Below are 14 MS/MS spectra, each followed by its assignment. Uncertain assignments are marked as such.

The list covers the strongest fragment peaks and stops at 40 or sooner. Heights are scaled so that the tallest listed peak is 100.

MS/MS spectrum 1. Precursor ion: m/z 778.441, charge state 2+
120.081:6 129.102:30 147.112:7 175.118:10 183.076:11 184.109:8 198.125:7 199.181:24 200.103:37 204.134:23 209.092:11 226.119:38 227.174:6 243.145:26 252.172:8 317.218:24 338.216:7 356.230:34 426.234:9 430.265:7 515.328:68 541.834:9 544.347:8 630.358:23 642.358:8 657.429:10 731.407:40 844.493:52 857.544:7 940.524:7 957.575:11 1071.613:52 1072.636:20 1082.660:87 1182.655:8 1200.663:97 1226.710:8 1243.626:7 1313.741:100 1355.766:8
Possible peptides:
- NKLENLLTN[Deamidated]NLIR, strong
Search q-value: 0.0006
Peak labels: 175.12 = y_1, 515.33 = y_4, 630.36 = y_5, 731.41 = y_6, 844.49 = y_7, 957.58 = y_8, 1071.61 = y_9, 1200.66 = y_10, 1313.74 = y_11, 243.15 = b_2, 356.23 = b_3, 1182.66 = y_10-H2O, 226.12 = b_2-NH3, 338.22 = b_3-H2O, 199.18 = internal LL-CO, 227.17 = internal LL

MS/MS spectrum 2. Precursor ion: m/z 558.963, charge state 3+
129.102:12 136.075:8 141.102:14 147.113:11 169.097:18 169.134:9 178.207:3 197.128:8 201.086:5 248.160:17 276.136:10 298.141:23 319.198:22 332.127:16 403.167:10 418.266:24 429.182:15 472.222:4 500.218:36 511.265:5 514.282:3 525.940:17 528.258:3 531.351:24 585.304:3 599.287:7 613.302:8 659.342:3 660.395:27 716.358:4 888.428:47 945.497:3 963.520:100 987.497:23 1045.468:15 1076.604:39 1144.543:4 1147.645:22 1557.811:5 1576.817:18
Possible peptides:
- VPAEMALGT[Dehydrated]YEIVATK, strong
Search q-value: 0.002
Protein match: Protein transport protein Sec24C isoform X1 (LOC113498362, A0A7E5W0N1)
Taxon: Trichoplusia ni
Peak labels: 147.11 = y_1, 248.16 = y_2, 319.20 = y_3, 418.27 = y_4, 531.35 = y_5, 660.40 = y_6, 963.52 = y_9, 1076.60 = y_10, 1147.65 = y_11, 525.94 = y_15+++, 197.13 = b_2, 528.26 = b_5, 599.29 = b_6, 1144.54 = b_11, 129.10 = y_1-H2O, 945.50 = y_9-H2O, 1557.81 = y_15-H2O, 169.13 = a_2, 141.10 = internal PA-CO, 169.10 = internal PA, 201.09 = internal AE, 298.14 = internal PAE, 332.13 = internal AEM, 403.17 = internal AEMA, 429.18 = internal PAEM, 500.22 = internal PAEMA, 613.30 = internal PAEMAL, 136.08 = imm(Y)

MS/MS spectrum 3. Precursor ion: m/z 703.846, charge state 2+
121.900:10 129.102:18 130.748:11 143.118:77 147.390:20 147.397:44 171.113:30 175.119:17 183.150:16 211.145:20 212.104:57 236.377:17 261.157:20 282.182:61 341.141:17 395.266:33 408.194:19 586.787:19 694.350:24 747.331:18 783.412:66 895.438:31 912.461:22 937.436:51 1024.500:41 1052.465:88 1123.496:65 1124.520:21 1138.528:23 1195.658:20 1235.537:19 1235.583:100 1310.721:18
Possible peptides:
- GLPNEC[Carbamidomethyl]TLIM[Oxidation]NK selected as M+1, very strong
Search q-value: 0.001
Protein match: 39S ribosomal protein L39, mitochondrial isoform X1 (LOC113494465, A0A7E5VJV4)
Taxon: Trichoplusia ni
Peak labels: 261.16 = y_2, 408.19 = y_3, 895.44 = y_7, 1138.53 = y_9, 1235.58 = y_10, 171.11 = b_2, 129.10 = y_1-H2O, 143.12 = a_2

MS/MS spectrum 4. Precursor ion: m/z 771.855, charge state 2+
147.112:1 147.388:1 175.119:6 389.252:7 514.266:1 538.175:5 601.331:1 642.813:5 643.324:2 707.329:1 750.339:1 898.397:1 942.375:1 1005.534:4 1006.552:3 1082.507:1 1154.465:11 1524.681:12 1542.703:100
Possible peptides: unassigned

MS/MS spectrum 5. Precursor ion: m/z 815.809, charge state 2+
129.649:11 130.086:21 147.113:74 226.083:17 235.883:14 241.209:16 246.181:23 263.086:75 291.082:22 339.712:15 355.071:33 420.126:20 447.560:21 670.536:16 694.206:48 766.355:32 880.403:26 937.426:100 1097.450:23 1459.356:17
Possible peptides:
- C[Pyro-carbamidomethyl]FENC[Carbamidomethyl]GNC[Carbamidomethyl]TQMVK, moderate
Peak labels: 147.11 = y_1, 246.18 = y_2, 766.36 = y_6, 880.40 = y_7, 937.43 = y_8, 1097.45 = y_9, 291.08 = b_2, 420.13 = b_3, 694.21 = b_5, 130.09 = y_1-NH3, 263.09 = a_2

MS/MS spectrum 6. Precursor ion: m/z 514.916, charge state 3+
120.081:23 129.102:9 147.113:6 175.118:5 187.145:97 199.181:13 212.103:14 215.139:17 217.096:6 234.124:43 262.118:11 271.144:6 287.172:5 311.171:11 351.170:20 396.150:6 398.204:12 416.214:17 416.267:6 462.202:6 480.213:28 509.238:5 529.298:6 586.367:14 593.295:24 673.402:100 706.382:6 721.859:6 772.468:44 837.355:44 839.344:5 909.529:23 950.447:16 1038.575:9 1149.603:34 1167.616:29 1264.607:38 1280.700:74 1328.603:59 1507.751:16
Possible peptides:
- TLNDELEIIEGM[Oxidation]K + a sodium ion in place of a proton (+21.982 Da) (site open), strong
Peak labels: 147.11 = y_1, 351.17 = y_3, 480.21 = y_4, 593.30 = y_5, 706.38 = y_6, 1328.60 = y_11, 215.14 = b_2, 837.36 = b_7, 950.45 = b_8, 129.10 = y_1-H2O, 287.17 = y_3-CH4SO, 416.21 = y_4-CH4SO, 462.20 = y_4-H2O, 529.30 = y_5-CH4SO, 1264.61 = y_11-CH4SO, 311.17 = b_3-H2O, 187.15 = a_2, 509.24 = parent-NH3+++

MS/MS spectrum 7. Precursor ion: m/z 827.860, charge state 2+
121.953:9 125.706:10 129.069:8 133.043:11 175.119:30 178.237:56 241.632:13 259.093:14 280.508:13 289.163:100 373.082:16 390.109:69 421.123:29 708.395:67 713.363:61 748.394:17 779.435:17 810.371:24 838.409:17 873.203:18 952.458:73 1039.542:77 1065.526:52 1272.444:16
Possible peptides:
- C[Carbamidomethyl]NDAELNASLYN[Deamidated]NR, strong
Peak labels: 175.12 = y_1, 289.16 = y_2, 838.41 = y_7, 952.46 = y_8, 1065.53 = y_9, 390.11 = b_3, 373.08 = b_3-NH3, 133.04 = a_1

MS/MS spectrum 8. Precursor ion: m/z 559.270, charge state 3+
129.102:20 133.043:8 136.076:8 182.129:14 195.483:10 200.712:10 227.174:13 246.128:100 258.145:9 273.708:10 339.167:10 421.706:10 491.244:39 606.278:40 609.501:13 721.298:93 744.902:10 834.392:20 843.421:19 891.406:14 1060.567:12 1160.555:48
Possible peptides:
- C[Carbamidomethyl]INKPGTALDN[Deamidated]SEQK, strong
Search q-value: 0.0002
Peak labels: 491.24 = y_4, 246.13 = y_4++, 606.28 = y_5, 721.30 = y_6, 834.39 = y_7, 1160.56 = y_11, 421.71 = b_8++, 129.10 = y_1-H2O, 258.15 = y_2-NH3, 133.04 = a_1

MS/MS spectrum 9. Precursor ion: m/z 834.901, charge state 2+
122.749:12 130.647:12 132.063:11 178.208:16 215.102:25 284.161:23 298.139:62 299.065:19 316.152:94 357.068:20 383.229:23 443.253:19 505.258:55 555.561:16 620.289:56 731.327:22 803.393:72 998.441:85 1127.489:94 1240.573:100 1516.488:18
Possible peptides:
- VDTILEYSQN[Deamidated]QETK, strong
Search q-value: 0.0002
Peak labels: 505.26 = y_4, 620.29 = y_5, 998.44 = y_8, 1127.49 = y_9, 1240.57 = y_10, 215.10 = b_2, 316.15 = b_3, 731.33 = y_6-NH3, 298.14 = b_3-H2O, 443.25 = internal DTIL

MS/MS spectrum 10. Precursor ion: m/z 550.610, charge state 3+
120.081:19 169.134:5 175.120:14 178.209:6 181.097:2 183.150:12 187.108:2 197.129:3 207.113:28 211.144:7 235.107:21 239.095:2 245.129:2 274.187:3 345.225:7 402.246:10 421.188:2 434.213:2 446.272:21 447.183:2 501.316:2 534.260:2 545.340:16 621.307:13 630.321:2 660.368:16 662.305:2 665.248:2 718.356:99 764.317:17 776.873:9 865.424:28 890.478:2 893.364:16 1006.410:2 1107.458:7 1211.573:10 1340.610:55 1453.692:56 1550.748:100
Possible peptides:
- VPIEWDEVDVTAVR plus a sodium ion in place of a proton (+21.982 Da), site not determined, strong
Peak labels: 175.12 = y_1, 274.19 = y_2, 345.23 = y_3, 446.27 = y_4, 545.34 = y_5, 660.37 = y_6, 1211.57 = y_10, 1340.61 = y_11, 1453.69 = y_12, 1550.75 = y_13, 197.13 = b_2, 169.13 = a_2, 183.15 = internal PI-CO, 211.14 = internal PI

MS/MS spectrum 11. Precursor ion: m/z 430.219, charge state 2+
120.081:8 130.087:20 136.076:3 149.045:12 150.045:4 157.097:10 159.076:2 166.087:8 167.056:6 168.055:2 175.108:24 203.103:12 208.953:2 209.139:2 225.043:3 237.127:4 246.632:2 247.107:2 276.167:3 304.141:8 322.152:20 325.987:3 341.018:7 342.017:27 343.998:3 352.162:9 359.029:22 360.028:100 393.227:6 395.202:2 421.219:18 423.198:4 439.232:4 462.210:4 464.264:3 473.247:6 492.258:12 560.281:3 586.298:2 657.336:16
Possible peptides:
- TTPSHVAF, moderate
Peak labels: 166.09 = y_1, 237.13 = y_2, 473.25 = y_4, 560.28 = y_5, 657.34 = y_6, 203.10 = b_2, 175.11 = a_2, 421.22 = parent-H2O++, 304.14 = internal PSH-H2O, 322.15 = internal PSH, 395.20 = internal SHVA, 423.20 = internal TPSH, 492.26 = internal PSHVA, 120.08 = imm(F)

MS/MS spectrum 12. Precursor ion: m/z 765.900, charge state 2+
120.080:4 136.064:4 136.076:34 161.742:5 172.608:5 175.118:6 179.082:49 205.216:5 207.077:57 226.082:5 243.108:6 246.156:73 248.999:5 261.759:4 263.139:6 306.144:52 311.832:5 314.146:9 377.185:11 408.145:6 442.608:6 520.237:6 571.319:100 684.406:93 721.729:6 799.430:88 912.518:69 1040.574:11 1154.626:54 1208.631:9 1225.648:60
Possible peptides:
- [Carbamyl]-YVANQLDLPLDAR, strong
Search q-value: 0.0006
Peak labels: 175.12 = y_1, 246.16 = y_2, 571.32 = y_5, 684.41 = y_6, 799.43 = y_7, 912.52 = y_8, 1040.57 = y_9, 1154.63 = y_10, 1225.65 = y_11, 207.08 = b_1, 306.14 = b_2, 377.19 = b_3, 1208.63 = y_11-NH3, 179.08 = a_1, 243.11 = internal NQ, 314.15 = internal ANQ, 136.08 = imm(Y)

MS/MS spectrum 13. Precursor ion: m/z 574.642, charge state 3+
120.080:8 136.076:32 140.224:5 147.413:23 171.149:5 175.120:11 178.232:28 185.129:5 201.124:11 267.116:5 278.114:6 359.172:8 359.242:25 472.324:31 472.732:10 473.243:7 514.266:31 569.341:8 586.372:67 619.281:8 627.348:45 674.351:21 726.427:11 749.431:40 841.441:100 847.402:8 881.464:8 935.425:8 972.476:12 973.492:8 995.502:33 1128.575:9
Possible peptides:
- LRDEIVDMYNLLAR selected as M+1, very strong
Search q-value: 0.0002
Protein match: poly(ADP-ribose) glycohydrolase (LOC113497259, A0A7E5VW13)
Taxon: Trichoplusia ni
Peak labels: 175.12 = y_1, 359.24 = y_3, 472.32 = y_4, 586.37 = y_5, 749.43 = y_6, 995.50 = y_8, 514.27 = b_4, 627.35 = b_5, 726.43 = b_6, 841.44 = b_7, 972.48 = b_8, 569.34 = y_5-NH3, 185.13 = internal LA, 278.11 = internal YN, 136.08 = imm(Y)

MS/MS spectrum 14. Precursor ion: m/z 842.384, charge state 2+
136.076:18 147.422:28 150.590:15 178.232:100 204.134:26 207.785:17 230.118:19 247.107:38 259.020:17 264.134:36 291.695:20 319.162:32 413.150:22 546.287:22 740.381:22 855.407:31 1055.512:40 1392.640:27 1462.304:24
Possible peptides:
- QYSSYTVDGHNLN[Deamidated]GK, very strong
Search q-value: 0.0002
Protein match: Endothelin-converting enzyme homolog isoform X1 (LOC113498286, A0A7E5W0I6)
Taxon: Trichoplusia ni
Peak labels: 204.13 = y_2, 319.16 = y_3, 546.29 = y_5, 1055.51 = y_10, 1392.64 = y_13, 264.13 = a_2, 136.08 = imm(Y)

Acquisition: Species listed for the study: Spodoptera frugiperda and Trichoplusia ni. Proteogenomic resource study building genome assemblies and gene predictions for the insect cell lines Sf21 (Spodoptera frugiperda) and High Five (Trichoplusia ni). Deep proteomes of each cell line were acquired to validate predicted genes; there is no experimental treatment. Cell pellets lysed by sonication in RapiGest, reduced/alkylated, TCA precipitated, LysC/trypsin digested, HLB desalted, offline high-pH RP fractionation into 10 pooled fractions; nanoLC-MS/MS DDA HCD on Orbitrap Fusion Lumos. The digestion used trypsin. Charge deconvolution was applied to those fragments whose charge was readable.